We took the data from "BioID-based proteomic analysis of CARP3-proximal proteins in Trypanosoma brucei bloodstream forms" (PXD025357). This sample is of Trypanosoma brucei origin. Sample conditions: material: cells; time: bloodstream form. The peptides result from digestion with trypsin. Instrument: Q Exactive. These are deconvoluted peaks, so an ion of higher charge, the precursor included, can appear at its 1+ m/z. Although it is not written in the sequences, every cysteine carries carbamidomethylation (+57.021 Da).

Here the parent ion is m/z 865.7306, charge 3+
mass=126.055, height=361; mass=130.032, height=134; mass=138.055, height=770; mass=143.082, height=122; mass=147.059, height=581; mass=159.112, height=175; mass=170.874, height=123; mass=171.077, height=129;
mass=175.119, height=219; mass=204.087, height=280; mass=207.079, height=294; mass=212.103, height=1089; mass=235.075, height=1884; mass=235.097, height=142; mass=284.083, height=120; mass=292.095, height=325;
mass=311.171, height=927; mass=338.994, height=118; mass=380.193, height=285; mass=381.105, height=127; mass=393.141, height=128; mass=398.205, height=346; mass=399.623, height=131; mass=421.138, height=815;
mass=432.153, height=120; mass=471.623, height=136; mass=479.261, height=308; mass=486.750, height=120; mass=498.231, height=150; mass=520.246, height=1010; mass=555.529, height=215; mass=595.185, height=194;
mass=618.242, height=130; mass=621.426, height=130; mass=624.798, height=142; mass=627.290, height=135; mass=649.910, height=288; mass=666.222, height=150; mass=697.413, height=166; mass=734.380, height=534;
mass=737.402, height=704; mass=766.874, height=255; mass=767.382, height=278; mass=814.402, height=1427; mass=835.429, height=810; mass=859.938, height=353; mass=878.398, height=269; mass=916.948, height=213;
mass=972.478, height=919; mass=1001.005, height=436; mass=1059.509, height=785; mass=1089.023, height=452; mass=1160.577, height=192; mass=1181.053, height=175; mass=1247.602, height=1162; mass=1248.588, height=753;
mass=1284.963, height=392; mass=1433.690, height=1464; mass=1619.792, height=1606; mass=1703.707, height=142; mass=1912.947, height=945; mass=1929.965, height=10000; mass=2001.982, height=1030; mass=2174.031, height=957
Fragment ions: 175.119: y1 +R | 520.246: y6 | 734.380: y8 +TI | 835.429: y9 +T | 972.478: y10 +H | 486.750: y10(2+) | 1059.509: y11 +S | 1160.577: y12 +T | 1247.602: y13 +S | 1433.690: y15 +SV | 766.874: y16(2+) +V | 1619.792: y17 +S | 859.938: y18(2+) +V | 916.948: y19(2+) +N | 1929.965: y20 +P | 1001.005: y21(2+) +A | 1181.053: y24(2+) +GE(me)C | 235.075: b2 +M(ox)S | 292.095: b3 +G | 595.185: b5 +E(me)C | 666.222: b6 +A | 1912.947: y20-NH3 | 171.077: b2-CH4SO | 207.079: a2 | 212.103: PN internal | 311.171: PNV internal | 398.205: PNVS internal | 432.153: GE(me)CA internal | 767.382: y16(2+)+i
Best candidate: M(ox)SGE(me)CAPNVSVSVSTSHTTISGGGSR
P(correct): 0.90
PTMs: oxidation on M1 and methylation on E4 | Chemical formula: C102H171N33O42S2 | Calculated mass: 2594.1701 Da | Precursor error: -0.0 ppm | Species: Homo sapiens | Stretches of unproven order: M1-S2, E4-C5, S12-V13, T19-I20, S21-S25